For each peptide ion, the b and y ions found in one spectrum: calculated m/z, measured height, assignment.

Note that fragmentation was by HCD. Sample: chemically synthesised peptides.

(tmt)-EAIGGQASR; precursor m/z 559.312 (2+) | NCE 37
175.119 100 y1
262.151 8 y2
333.188 9 y3
359.213 32 b1
430.250 39 b2
518.268 8 y5
543.334 53 b3
575.290 34 y6
600.355 26 b4
657.377 33 b5
688.374 31 y7
759.411 71 y8
785.435 63 b6
856.473 34 b7

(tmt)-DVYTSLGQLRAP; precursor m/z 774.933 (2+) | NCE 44
116.071 15 y1
187.108 12 y2
343.209 8 y3
345.197 100 b1
444.266 38 b2
456.293 4 y4
607.329 22 b3
641.373 4 y6
681.883 4 b10 2+
708.377 17 b4
754.457 2 y7
795.409 24 b5
841.489 6 y8
908.493 7 b6
942.537 5 y9
965.514 9 b7
1093.573 5 b8
1105.600 6 y10
1204.668 11 y11
1206.657 5 b9

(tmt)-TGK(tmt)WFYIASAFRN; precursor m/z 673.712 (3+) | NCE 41
133.061 22 y1
331.218 16 b1
373.252 18 b3 2+
388.239 7 b2
466.292 37 b4 2+
507.267 6 y4
539.826 73 b5 2+
594.299 11 y5
621.358 100 b6 2+
665.337 29 y6
677.900 38 b7 2+
713.418 40 b8 2+
756.934 31 b9 2+
778.421 16 y7
792.453 7 b10 2+
844.959 8 y12 2+
865.987 7 b11 2+
941.484 15 y8
1088.552 14 y9
1274.632 5 y10

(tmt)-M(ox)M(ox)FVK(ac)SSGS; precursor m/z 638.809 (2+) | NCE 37
106.050 19 y1
163.071 46 y2
250.103 15 y3
337.135 11 y4
377.206 20 b1
507.241 6 y5
524.241 47 b2
606.309 4 y6
671.309 85 b3
770.378 100 b4
940.483 23 b5
1027.515 8 b6

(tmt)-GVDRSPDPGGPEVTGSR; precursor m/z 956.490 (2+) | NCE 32
175.119 2 y1
262.151 1 y2
287.192 1 b1
319.172 1 y3
386.260 1 b2
501.287 4 b3
519.289 3 y5
584.301 1 b10 2+
632.828 1 b11 2+
657.388 2 b4
697.349 1 b12 2+
706.350 3 y14 2+
744.420 1 b5
745.384 1 y7
746.883 1 b13 2+
797.407 1 b14 2+
802.405 1 y8
825.918 1 b15 2+
841.473 1 b6
869.434 1 b16 2+
956.480 100 y10
1071.506 1 y11
1110.574 1 b9
1167.596 1 b10
1168.559 1 y12
1255.591 1 y13
1393.691 1 b12
1411.692 1 y14
1737.860 1 b16

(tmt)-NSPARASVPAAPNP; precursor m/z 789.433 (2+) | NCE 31
344.213 29 b1
398.203 100 y4
431.245 29 b2
457.256 6 b7 2+
469.241 8 y5
506.790 23 b8 2+
555.317 23 b9 2+
566.293 56 y6
590.835 81 b10 2+
599.335 2 b4
665.362 6 y7
674.880 2 b12 2+
731.902 2 b13 2+
755.436 6 b5
826.473 2 b6
913.505 8 b7
979.532 2 y10
1012.574 63 b8
1147.622 17 y12
1180.664 71 b10
1234.654 10 y13

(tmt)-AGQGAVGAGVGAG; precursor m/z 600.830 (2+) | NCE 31
147.076 7 y2
204.098 15 y3
301.207 2 b1
303.166 6 y4
360.188 5 y5
431.225 2 y6
486.287 4 b3
488.246 4 y7
543.309 9 b4
614.346 55 b5
713.414 49 b6
770.436 33 b7
841.473 31 b8
898.494 100 b9
997.563 14 b10
1054.584 6 b11

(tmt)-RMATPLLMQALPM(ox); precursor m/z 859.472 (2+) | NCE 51
166.053 74 y1
263.106 100 y2
386.271 25 b1
450.270 57 b6 2+
506.812 18 b7 2+
517.312 6 b2
572.333 13 b8 2+
588.349 7 b3
689.397 10 b4
786.449 7 b5
899.533 30 b6
1012.617 9 b7
1143.658 2 b8

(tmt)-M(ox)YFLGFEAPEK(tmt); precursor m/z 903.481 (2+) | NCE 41
376.276 58 y1
377.206 18 b1
475.263 3 y6 2+
505.318 7 y2
540.269 8 b2
602.371 100 y3
673.408 40 y4
687.337 7 b3
800.421 2 b4
802.451 11 y5
857.443 3 b5
949.519 6 y6
1004.511 1 b6
1006.541 16 y7
1119.625 6 y8
1133.554 1 b7
1266.693 3 y9
1429.756 2 y10